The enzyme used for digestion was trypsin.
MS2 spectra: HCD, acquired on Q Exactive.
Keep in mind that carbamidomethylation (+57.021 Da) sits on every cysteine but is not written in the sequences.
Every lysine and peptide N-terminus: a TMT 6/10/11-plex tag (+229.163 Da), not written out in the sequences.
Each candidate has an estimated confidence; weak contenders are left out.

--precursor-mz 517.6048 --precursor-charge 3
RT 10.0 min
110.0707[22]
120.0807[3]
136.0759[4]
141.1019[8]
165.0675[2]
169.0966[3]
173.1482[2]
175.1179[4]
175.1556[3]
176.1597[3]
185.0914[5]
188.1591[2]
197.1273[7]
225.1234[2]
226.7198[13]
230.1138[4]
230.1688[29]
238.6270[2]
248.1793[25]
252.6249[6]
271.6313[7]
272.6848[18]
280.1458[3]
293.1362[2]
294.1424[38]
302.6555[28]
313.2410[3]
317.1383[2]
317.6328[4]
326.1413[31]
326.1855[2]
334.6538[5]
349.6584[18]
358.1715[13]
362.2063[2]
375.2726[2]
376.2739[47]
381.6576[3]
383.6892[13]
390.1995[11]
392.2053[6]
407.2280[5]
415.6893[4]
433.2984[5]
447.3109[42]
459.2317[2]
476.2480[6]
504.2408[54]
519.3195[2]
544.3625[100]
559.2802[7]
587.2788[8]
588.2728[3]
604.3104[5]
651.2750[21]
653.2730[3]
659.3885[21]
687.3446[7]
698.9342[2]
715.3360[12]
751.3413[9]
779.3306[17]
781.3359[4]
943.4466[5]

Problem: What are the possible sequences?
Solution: CNM[Oxidation]QIDPAK
Est. probability: 99%
Also possible: none

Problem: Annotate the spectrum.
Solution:
141.1019,internal-PA-CO
169.0966,internal-PA
230.1688,intact tag
272.6848,y3(2+)
362.2063,a1
376.2739,y1
390.1995,b1
447.3109,y2
476.2480,a2
504.2408,b2
544.3625,y3
587.2788,b3-CH4SO
588.2728,b3-CH4SO iso1
651.2750,b3
659.3885,y4
715.3360,b4-CH4SO
751.3413,a4
779.3306,b4
943.4466,b6-CH4SO

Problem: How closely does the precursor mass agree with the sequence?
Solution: theoretical_mz=517.6072; error=-4.7 ppm.

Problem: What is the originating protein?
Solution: Mitochondrial phosphate carrier protein 3, mitochondrial (MPT3, Q9FMU6), residues 104 to 112.

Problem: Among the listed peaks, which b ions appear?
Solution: b1, b2, b3 and b4.